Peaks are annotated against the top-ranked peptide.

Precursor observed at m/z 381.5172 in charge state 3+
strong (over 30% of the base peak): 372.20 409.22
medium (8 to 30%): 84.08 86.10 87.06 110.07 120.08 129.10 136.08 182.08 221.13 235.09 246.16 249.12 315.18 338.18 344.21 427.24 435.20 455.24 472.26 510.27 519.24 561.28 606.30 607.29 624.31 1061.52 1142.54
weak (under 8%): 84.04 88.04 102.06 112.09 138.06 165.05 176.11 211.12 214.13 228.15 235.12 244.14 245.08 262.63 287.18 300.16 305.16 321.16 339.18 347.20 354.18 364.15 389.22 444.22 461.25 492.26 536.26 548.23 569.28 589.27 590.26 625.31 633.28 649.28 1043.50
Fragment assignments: 87.06: immonium N, 112.09: immonium R-NH3, 136.08: immonium Y, 182.08: y1, 228.15: internal-AR, 244.14: b2, 287.18: a3, 315.18: b3, 321.16: y2-NH3, 338.18: y2, 344.21: a4, 372.20: b4, 409.22: y3, 455.24: b5-CH4SO, 492.26: y4-H2O, 510.27: y4, 519.24: b5, 569.28: b6-CH4SO, 606.30: y5-H2O, 607.29: y5-NH3, 624.31: y5, 633.28: b6, 1142.54: precursor
Best hit: RSAGM[Oxidation]NTARY 0.99
Precursor mass error: -0.1 ppm
Backbone bonds with an ion: 8 of 9
From protein: Tryptophan--tRNA ligase, mitochondrial (WARS2, Q9UGM6)
Protein positions: 293-302
Taxon: Homo sapiens
Measured neutral mass: 1141.530 Da
Stretches of unproven order: R1-S2

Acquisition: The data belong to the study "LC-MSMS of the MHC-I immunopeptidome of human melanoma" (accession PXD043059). The sample analysed here came from Homo sapiens. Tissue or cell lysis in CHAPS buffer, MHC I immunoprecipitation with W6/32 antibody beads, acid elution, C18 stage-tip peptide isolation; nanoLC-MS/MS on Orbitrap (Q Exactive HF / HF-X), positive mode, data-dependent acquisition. Recorded for this sample: extract: MHC class I immunoprecipitated peptides. Protease digestion: not performed.